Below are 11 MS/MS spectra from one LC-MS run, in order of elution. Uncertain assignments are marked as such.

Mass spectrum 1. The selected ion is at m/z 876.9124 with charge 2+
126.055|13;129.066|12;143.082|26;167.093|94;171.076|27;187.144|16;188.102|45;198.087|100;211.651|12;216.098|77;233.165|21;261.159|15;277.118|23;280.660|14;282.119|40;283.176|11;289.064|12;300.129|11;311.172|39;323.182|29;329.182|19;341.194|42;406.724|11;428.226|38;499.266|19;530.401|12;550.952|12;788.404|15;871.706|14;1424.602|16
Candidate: NTIFESGTDAAFASH(cam)K
Probability: 35%
Not ruled out: something else - 65%
Labelled peaks:
- int. AA, 143.08
- a2, 188.10
- b2-H2O, 198.09
- b2, 216.10
- int. IF-CO, 233.17
- int. IF, 261.16
- int. FE, 277.12
- int. SH(cam), 282.12
- b3-H2O, 311.17
- y2-H2O, 323.18
- b3, 329.18
- y2, 341.19
- y3, 428.23
- y4, 499.27
- y7, 788.40

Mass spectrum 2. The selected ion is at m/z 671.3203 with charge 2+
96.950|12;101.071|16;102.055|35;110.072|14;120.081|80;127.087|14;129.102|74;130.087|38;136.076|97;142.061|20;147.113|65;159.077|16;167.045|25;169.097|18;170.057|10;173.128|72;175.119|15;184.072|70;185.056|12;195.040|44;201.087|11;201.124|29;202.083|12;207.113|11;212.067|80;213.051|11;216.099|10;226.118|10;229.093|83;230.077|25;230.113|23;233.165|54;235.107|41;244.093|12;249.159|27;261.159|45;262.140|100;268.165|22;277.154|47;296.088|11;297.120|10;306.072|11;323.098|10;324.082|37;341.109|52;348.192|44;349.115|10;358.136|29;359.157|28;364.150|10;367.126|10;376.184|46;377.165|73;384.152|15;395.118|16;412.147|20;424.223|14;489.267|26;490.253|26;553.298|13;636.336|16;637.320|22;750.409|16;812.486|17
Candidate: NNEAYLFIN(deam)DK
Probability: 90%
Elemental formula: C60H88N14O21
Error: +0.9 ppm
Bonds covered: 8 of 10
Labelled peaks:
- imm E, 102.06
- imm F, 120.08
- y1-H2O, 129.10
- y1-NH3, 130.09
- imm Y, 136.08
- y1, 147.11
- int. EA, 201.09
- int. AY-CO, 207.11
- b2-NH3, 212.07
- int. NE-CO, 216.10
- b2, 229.09
- int. LF-CO, 233.17
- int. AY, 235.11
- int. NE, 244.09
- int. YL-CO, 249.16
- int. LF, 261.16
- y2, 262.14
- int. YL, 277.15
- b3-NH3, 341.11
- int. AYL, 348.19
- b3, 358.14
- y3-H2O, 359.16
- int. EAY, 364.15
- int. FIN(deam), 376.18
- y3, 377.17
- b4-NH3, 412.15
- int. YLF, 424.22
- int. LFIN(deam), 489.27
- y4, 490.25
- y5, 637.32
- y6, 750.41

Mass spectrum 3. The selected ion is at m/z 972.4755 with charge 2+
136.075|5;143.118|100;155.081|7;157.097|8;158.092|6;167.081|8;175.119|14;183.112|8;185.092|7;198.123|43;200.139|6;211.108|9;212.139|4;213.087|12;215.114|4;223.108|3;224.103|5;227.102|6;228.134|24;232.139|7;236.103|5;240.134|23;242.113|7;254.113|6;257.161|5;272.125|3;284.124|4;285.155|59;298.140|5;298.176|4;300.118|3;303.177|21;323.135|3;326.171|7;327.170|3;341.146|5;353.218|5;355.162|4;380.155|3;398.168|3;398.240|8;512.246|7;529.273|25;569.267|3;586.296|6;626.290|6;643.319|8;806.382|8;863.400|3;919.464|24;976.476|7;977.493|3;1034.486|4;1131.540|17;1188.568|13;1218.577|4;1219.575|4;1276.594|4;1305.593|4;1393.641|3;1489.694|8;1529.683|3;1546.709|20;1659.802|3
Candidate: no confident match

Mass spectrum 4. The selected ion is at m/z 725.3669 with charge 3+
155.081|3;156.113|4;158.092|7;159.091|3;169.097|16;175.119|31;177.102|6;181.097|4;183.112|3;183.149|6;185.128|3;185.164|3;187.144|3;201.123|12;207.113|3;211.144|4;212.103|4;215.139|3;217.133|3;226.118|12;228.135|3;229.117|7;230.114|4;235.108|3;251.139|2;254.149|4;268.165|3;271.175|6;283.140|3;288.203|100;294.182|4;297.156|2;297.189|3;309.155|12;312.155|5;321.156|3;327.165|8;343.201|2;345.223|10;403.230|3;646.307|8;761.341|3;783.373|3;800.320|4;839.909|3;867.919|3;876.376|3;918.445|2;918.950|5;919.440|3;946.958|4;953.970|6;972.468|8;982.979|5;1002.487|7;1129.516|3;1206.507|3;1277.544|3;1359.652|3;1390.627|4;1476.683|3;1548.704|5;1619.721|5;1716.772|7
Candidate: (cam)-LPAGTIAYLANRDDNEDLR
Probability: 70%
Not ruled out: something else - 30%
Labelled peaks:
- y1-NH3, 158.09
- int. PA, 169.10
- y1, 175.12
- int. IA, 185.13
- int. TI-CO, 187.14
- int. DL-CO, 201.12
- int. AY-CO, 207.11
- int. AGT-H2O, 212.10
- int. TI, 215.14
- int. PAG, 226.12
- int. DL, 229.12
- int. AGT, 230.11
- int. AY, 235.11
- b2, 268.17
- y2-NH3, 271.18
- y2, 288.20
- int. PAGT, 327.17
- y3, 403.23
- y6, 761.34
- y7, 876.38
- y16++, 918.45
- y16++ isotope, 918.95
- y17++, 953.97
- y18++, 1002.49
- y12-NH3, 1476.68

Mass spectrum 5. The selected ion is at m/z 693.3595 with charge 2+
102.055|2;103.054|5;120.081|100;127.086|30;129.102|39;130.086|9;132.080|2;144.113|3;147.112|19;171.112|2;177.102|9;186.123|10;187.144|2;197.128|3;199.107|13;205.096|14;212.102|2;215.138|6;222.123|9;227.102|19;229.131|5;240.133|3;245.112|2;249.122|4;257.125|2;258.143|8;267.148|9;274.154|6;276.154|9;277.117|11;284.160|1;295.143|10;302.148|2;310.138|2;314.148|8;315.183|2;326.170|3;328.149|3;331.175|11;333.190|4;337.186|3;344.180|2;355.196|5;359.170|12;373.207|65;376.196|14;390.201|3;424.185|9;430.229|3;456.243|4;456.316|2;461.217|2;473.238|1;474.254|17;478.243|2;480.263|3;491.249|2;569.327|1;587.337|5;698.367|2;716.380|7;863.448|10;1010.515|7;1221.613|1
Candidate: FGK(carb)FFEITPEK
Probability: 90%
Elemental formula: C67H96N14O18
Error: +1.3 ppm
Bonds covered: 9 of 10
Labelled peaks:
- imm E, 102.06
- imm F, 120.08
- y1-H2O, 129.10
- y1-NH3, 130.09
- y1, 147.11
- int. TP-CO, 171.11
- a2, 177.10
- int. IT-CO, 187.14
- int. IT-H2O, 197.13
- int. TP, 199.11
- b2, 205.10
- int. IT, 215.14
- int. PE, 227.10
- int. GK(carb), 229.13
- int. FE-CO, 249.12
- y2-H2O, 258.14
- int. FF-CO, 267.15
- y2, 276.15
- int. FE, 277.12
- int. FF, 295.14
- int. TPE-H2O, 310.14
- int. EIT-H2O, 326.17
- int. TPE, 328.15
- int. EIT, 344.18
- y3-H2O, 355.20
- b3-NH3, 359.17
- y3, 373.21
- b3, 376.20
- int. FEI, 390.20
- int. FFE, 424.19
- y4-H2O, 456.24
- y4, 474.25
- int. FEIT, 491.25
- y5-H2O, 569.33
- y5, 587.34
- y6-H2O, 698.37
- y6, 716.38
- y7, 863.45
- y8, 1010.52

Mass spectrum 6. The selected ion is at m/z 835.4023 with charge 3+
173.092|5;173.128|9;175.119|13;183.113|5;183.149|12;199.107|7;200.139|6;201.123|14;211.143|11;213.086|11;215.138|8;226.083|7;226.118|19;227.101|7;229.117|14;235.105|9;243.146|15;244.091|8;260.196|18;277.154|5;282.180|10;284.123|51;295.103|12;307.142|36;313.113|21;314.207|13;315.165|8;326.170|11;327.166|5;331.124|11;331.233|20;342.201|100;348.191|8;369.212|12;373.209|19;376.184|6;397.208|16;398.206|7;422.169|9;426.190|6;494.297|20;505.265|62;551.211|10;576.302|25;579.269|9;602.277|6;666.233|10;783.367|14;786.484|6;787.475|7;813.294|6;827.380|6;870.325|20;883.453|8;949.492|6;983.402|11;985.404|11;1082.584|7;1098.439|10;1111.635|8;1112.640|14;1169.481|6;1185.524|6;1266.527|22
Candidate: AK(carb)TADAKDPLAIPADLGFDEDC(cam)K
Probability: 65%
Not ruled out: AKTADAK(carb)DPLAIPADLGFDEDC(cam)K - 10%; (carb)-AKTADAKDPLAIPADLGFDEDC(cam)K - 10%
Labelled peaks, assuming the first:
- b2-NH3, 226.12
- b2, 243.15
- int. PLA, 282.18
- int. PAD, 284.12
- y2, 307.14
- int. DAK, 315.17
- int. DPL, 326.17
- b3-NH3, 327.17
- int. DPLA, 397.21
- b4-NH3, 398.21
- y3, 422.17
- y4, 551.21
- y5, 666.23
- y6, 813.29
- b8-NH3, 827.38
- y7, 870.33
- y8, 983.40
- y9, 1098.44
- y10, 1169.48
- y11, 1266.53

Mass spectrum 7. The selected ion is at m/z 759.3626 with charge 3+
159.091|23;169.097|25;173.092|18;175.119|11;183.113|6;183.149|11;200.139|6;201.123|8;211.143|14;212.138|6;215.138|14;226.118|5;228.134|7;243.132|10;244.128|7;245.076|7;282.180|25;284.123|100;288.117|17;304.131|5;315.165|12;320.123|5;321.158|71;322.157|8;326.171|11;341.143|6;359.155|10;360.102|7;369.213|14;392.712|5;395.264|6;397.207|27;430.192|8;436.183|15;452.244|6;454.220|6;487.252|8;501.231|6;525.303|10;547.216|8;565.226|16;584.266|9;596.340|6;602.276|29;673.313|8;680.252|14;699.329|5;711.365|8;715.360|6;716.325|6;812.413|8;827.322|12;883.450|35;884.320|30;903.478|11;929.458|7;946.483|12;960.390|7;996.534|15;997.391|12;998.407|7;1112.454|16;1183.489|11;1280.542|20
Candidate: TADAKDPLAIPADLGFDEDC(pam)K
Probability: 75%
Not ruled out: something else - 25%
Labelled peaks:
- b2, 173.09
- b5++, 244.13
- int. PLA, 282.18
- int. PAD, 284.12
- b3, 288.12
- y2-NH3, 304.13
- int. DAK, 315.17
- int. GFD, 320.12
- y2, 321.16
- int. DPL, 326.17
- b4-H2O, 341.14
- b4, 359.16
- int. DED, 360.10
- int. PLAI, 395.26
- int. DPLA, 397.21
- int. DAKD, 430.19
- y3, 436.18
- b5, 487.25
- y4-H2O, 547.22
- y4, 565.23
- b6-H2O, 584.27
- b6, 602.28
- y5, 680.25
- b7, 699.33
- b8, 812.41
- y6, 827.32
- b9, 883.45
- b10, 996.53
- y9, 1112.45
- y10, 1183.49
- y11, 1280.54

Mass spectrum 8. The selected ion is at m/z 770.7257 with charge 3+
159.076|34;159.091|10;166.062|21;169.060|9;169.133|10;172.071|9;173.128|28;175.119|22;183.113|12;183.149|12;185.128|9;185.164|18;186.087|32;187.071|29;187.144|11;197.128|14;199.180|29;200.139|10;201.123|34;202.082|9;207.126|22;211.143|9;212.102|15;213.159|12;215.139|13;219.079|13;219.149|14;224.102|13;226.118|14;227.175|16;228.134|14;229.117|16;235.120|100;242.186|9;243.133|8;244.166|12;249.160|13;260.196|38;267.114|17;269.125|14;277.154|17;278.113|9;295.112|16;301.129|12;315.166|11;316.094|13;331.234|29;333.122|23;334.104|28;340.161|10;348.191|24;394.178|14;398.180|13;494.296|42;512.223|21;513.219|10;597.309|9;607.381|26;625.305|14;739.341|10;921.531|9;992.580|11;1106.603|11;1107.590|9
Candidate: NAM(ox)FVPHYNLN(deam)ANSIIYALK
Probability: 40%
Not ruled out: NAM(ox)FVPHYN(deam)LNANSIIYALK - 30%; N(deam)AM(ox)FVPHYNLNANSIIYALK - 5%; N(deam)AM(ox)FVPHYNLNANSILYALK - 5%; something else - 20%
Labelled peaks, assuming the first:
- b2-NH3, 169.06
- b2, 186.09
- y2-H2O, 242.19
- y2, 260.20
- b3-CH4SO, 269.13
- int. NSI, 315.17
- b3-NH3, 316.09
- y3, 331.23
- b3, 333.12
- int. IYA, 348.19
- int. M(ox)FV, 394.18
- b7-H2O++, 398.18
- y4, 494.30
- int. PHYN, 512.22
- y5, 607.38
- int. PHYNL, 625.31
- y8, 921.53
- y9, 992.58
- y10, 1107.59

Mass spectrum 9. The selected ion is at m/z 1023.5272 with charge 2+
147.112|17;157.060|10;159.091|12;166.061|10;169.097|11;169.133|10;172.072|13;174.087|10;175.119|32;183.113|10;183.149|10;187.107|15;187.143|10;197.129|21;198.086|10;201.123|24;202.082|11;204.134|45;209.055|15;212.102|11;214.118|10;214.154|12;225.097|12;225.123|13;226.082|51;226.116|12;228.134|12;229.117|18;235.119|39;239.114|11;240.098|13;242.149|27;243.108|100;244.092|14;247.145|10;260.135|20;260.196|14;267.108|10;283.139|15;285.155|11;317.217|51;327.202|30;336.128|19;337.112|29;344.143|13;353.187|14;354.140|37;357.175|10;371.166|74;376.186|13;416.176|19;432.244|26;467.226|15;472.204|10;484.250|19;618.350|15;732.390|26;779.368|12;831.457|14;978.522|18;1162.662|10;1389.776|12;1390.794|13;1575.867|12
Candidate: NQQLQDLDLFVNSVDLK(cam)
Probability: 65%
Not ruled out: something else - 35%
Labelled peaks:
- int. NS-CO, 174.09
- y1-NH3, 187.11
- int. DL-CO, 201.12
- int. NS, 202.08
- y1, 204.13
- int. VN, 214.12
- int. QL-CO, 214.15
- b2-H2O, 225.10
- b2-NH3, 226.08
- int. DL, 229.12
- int. QL, 242.15
- b2, 243.11
- int. QD, 244.09
- int. FV, 247.15
- y2, 317.22
- int. DLD, 344.14
- b3-NH3, 354.14
- int. LQD, 357.18
- b3, 371.17
- int. DLF, 376.19
- int. NSVD, 416.18
- y3, 432.24
- b4-NH3, 467.23
- int. QDLD, 472.20
- b4, 484.25
- y5, 618.35
- y6, 732.39
- y7, 831.46
- y8, 978.52

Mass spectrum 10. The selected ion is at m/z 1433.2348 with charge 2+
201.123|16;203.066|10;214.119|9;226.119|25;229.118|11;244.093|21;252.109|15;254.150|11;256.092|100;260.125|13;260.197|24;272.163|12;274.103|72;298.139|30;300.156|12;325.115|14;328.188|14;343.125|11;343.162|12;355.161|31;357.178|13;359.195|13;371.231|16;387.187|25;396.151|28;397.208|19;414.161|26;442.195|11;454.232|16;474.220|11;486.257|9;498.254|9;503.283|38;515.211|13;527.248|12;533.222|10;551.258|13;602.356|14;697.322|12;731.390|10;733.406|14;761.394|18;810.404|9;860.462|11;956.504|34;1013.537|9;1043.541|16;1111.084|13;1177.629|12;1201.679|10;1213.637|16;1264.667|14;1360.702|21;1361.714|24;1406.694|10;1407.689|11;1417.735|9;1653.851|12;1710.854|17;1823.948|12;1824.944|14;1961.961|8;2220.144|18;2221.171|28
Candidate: DSAISATPAEVLGH(cam)VFGLSPQEVNELK
Probability: 85%
Not ruled out: something else - 15%
Elemental formula: C126H201N33O43
Error: -0.2 ppm
Bonds covered: 17 of 26
Labelled peaks:
- int. IS, 201.12
- b2, 203.07
- int. VN, 214.12
- int. PQ, 226.12
- int. EV, 229.12
- int. NE, 244.09
- int. GH(cam), 252.11
- int. SAI-H2O, 254.15
- b3-H2O, 256.09
- int. SAT, 260.13
- y2, 260.20
- int. SAI, 272.16
- b3, 274.10
- int. PAE, 298.14
- int. AEV, 300.16
- int. EVN, 343.16
- int. PQE, 355.16
- int. QEV, 357.18
- a4, 359.20
- y3-H2O, 371.23
- b4, 387.19
- int. PAEV, 397.21
- int. SPQE, 442.20
- b5, 474.22
- y4-NH3, 486.26
- y4, 503.28
- b6-H2O, 527.25
- y5, 602.36
- y6, 731.39
- y8, 956.50
- y9, 1043.54
- y11, 1213.64
- y12, 1360.70
- y12 isotope, 1361.71
- b14, 1406.69
- b14 isotope, 1407.69
- y14, 1653.85
- y15, 1710.85
- y16, 1823.95
- y16 isotope, 1824.94
- y20, 2220.14

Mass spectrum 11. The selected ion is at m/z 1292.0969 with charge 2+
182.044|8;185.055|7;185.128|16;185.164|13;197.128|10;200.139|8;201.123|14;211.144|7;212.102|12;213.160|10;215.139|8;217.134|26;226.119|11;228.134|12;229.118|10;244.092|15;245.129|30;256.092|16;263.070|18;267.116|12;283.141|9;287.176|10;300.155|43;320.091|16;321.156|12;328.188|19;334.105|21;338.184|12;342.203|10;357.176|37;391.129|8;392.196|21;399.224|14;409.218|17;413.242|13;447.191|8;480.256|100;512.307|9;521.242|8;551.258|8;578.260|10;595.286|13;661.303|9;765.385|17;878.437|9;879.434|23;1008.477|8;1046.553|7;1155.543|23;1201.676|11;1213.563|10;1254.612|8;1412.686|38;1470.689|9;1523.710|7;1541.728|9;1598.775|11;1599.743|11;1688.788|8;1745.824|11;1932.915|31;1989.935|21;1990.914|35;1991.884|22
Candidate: IAD(cam)M(ox)FPFFEGTVFENGIDAAYR
Probability: 20%
Not ruled out: (cam)-IADM(ox)FPFFEGTVFENGIDAAYR - 15%; something else - 65%
Labelled peaks, assuming the first:
- b2, 185.13
- int. TV, 201.12
- int. FP-CO, 217.13
- int. ID, 229.12
- int. AD(cam), 244.09
- int. FP, 245.13
- int. IDA, 300.16
- int. D(cam)M(ox), 320.09
- y2-NH3, 321.16
- y2, 338.18
- b3, 357.18
- int. AD(cam)M(ox), 391.13
- y3-NH3, 392.20
- y3, 409.22
- y4, 480.26
- int. PFFE, 521.24
- y5-NH3, 578.26
- y5, 595.29
- y7, 765.39
- y8, 879.43
- y9, 1008.48
- y10, 1155.54
- y11, 1254.61
- y13, 1412.69
- y14-H2O, 1523.71
- y14, 1541.73
- y15, 1688.79
- y17, 1932.92

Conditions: Protein cleavage by trypsin. Precursor fragmentation: HCD.